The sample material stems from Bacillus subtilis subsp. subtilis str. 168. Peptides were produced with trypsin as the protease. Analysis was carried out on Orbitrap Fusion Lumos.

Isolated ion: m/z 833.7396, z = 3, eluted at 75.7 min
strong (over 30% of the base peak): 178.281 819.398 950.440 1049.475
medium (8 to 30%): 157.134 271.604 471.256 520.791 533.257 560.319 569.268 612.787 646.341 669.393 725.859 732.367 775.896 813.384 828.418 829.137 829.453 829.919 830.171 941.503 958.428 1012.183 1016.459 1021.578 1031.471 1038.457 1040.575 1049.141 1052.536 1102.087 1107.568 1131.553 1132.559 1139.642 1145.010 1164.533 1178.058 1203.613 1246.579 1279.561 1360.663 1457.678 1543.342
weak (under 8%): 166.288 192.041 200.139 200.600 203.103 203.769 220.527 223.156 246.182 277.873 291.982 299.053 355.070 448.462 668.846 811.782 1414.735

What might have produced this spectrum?
AKGDLALSSTYIDDVMSGDWQVK - secure, 99%

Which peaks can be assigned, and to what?
819.398 [y7]; 950.440 [y8]; 732.367 [y6]; 1279.561 [y11]; 725.859 [b14^2]; 560.319 [y4]; 1107.568 [b11]; 669.393 [b7]; 1164.533 [y10]; 246.182 [y2]; 200.139 [b2]

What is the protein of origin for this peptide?
Methyl-accepting chemotaxis protein TlpC (tlpC, P39209), residues 49 to 71.